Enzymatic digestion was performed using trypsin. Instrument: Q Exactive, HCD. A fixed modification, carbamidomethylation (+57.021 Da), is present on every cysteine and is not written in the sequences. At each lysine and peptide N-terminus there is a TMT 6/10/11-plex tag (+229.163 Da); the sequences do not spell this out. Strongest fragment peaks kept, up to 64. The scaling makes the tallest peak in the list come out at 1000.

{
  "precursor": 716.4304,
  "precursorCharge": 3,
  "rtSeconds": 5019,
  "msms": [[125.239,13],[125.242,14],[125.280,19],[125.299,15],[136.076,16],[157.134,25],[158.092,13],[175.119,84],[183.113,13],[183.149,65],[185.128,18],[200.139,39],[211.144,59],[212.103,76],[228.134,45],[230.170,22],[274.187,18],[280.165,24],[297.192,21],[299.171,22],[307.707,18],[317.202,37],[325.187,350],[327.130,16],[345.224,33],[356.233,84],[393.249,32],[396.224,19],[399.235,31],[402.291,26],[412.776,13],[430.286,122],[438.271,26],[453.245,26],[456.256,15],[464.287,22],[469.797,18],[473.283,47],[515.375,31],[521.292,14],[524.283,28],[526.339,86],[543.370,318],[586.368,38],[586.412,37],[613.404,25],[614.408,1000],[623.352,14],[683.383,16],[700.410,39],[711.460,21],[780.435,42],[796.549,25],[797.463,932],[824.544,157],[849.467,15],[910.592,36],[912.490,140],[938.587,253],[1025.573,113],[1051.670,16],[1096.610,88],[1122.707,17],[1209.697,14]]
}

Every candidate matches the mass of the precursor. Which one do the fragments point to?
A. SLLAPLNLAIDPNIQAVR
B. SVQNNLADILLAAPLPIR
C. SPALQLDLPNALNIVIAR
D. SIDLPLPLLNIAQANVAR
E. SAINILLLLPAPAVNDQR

Choice A (SLLAPLNLAIDPNIQAVR).

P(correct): 99%
Explained peaks: 157.134 = internal LA-CO; 158.092 = y(1)-NH3; 175.119 = y(1); 183.149 = internal PL-CO; 185.128 = internal LA; 200.139 = internal LN-CO; 211.144 = internal PL; 212.103 = internal PN; 228.134 = internal LN; 230.170 = cleaved tag; 274.187 = y(2); 299.171 = internal NLA; 317.202 = b(1); 325.187 = internal PLN; 327.130 = internal DPN; 345.224 = y(3); 396.224 = internal APLN; 399.235 = y(7)++; 402.291 = a(2); 430.286 = b(2); 438.271 = internal PLNL; 453.245 = internal PNIQ; 456.256 = y(4)-NH3; 473.283 = y(4); 515.375 = a(3); 524.283 = internal PNIQA; 543.370 = b(3); 586.368 = y(5); 586.412 = a(4); 614.408 = b(4); 623.352 = internal PNIQAV; 683.383 = y(6)-NH3; 700.410 = y(6); 711.460 = b(5); 780.435 = y(7)-NH3; 796.549 = a(6); 797.463 = y(7); 824.544 = b(6); 910.592 = a(7); 912.490 = y(8); 938.587 = b(7); 1025.573 = y(9); 1051.670 = b(8); 1096.610 = y(10); 1122.707 = b(9); 1209.697 = y(11)